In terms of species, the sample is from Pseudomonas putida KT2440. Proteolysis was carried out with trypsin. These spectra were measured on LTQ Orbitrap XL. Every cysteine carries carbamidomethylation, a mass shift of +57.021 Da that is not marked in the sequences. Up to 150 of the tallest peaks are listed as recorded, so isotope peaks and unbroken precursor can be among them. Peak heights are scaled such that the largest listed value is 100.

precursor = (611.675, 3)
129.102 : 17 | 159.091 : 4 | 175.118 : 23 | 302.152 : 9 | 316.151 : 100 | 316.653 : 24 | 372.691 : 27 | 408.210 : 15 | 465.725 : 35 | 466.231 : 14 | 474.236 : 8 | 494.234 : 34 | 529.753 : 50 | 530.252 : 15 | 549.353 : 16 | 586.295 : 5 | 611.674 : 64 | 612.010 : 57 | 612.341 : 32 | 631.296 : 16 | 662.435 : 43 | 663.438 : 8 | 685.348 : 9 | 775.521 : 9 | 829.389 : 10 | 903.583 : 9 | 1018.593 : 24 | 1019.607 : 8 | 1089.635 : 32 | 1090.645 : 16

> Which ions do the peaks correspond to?
y1 +R 175.12
y4 +VFK 549.35
y5 +L 662.44
y6 +I 775.52
y7 +Q 903.58
y8 +D 1018.59
y9 +A 1089.64
b5 494.23
b6 +H 631.30
b6^2 316.15
b7^2 +L 372.69
b8^2 +A 408.21
b9^2 +D 465.73
b10^2 +Q 529.75
b11^2 +I 586.30
prec^3 611.67
b6^2 isotope 316.65
b9^2 isotope 466.23
b10^2 isotope 530.25
prec^3 isotope 612.01
prec^3 2nd isotope 612.34
y5 isotope 663.44
y9 isotope 1090.65

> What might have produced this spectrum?
HGDALHLADQILVFKR [firm]